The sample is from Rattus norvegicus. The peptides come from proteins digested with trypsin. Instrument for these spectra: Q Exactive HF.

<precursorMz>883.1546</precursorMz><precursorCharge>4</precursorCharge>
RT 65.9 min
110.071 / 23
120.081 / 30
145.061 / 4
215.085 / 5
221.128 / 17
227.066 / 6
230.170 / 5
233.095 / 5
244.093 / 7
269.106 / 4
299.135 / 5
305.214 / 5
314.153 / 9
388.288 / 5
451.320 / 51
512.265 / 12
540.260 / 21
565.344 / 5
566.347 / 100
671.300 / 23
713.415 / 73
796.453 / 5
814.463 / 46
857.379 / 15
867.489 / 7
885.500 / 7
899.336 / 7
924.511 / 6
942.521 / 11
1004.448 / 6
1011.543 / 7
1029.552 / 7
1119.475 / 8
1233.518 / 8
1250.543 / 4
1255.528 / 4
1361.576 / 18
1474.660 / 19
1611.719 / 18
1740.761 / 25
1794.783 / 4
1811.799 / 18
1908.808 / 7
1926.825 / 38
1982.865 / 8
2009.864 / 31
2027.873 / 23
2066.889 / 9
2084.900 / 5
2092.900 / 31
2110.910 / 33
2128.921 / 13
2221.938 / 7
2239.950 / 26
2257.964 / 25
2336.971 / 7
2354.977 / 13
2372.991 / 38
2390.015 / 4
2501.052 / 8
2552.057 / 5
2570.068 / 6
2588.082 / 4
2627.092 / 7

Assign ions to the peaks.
[(110.07, "imm(H)"), (120.08, "imm(F)"), (145.06, "internal-SG"), (215.09, "b(2)-H2O"), (233.10, "b(2)"), (244.09, "internal-DQ"), (269.11, "internal-HM"), (305.21, "whole tag"), (314.15, "b(3)-H2O"), (451.32, "y(1)"), (512.27, "a(5)"), (540.26, "b(5)"), (566.35, "y(2)"), (671.30, "b(6)"), (713.42, "y(3)"), (796.45, "y(4)-H2O"), (814.46, "y(4)"), (857.38, "b(7)"), (867.49, "y(5)-H2O"), (885.50, "y(5)"), (924.51, "y(6)-H2O"), (942.52, "y(6)"), (1004.45, "b(8)"), (1011.54, "y(7)-H2O"), (1029.55, "y(7)"), (1119.48, "b(9)"), (1233.52, "b(10)"), (1361.58, "b(11)"), (1474.66, "b(12)"), (1611.72, "b(13)"), (1740.76, "b(14)"), (1794.78, "b(15)-NH3"), (1811.80, "b(15)"), (1908.81, "b(16)-H2O"), (1926.83, "b(16)"), (2009.86, "b(17)-H2O"), (2027.87, "b(17)"), (2110.91, "b(18)-H2O"), (2128.92, "b(18)"), (2239.95, "b(19)-H2O"), (2257.96, "b(19)"), (2354.98, "b(20)-H2O"), (2372.99, "b(20)"), (2501.05, "b(21)"), (2570.07, "b(22)-H2O"), (2588.08, "b(22)"), (2627.09, "b(23)-H2O")]

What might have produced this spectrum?
MTVAHMWFDNQIHEADTTEDQSGATFDK(+304.21) (prob. 0.99)

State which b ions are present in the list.
b2, b5, b6, b7, b8, b9, b10, b11, b12, b13, b14, b15, b16, b17, b18, b19, b20, b21 and b22.

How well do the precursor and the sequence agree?
Calc. m/z 883.1544, error +0.2 ppm.

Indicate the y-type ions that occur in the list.
y1, y2, y3, y4, y5, y6 and y7.

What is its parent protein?
Sodium/potassium-transporting ATPase subunit alpha-2 (Atp1a2, P06686), residues 384 to 411.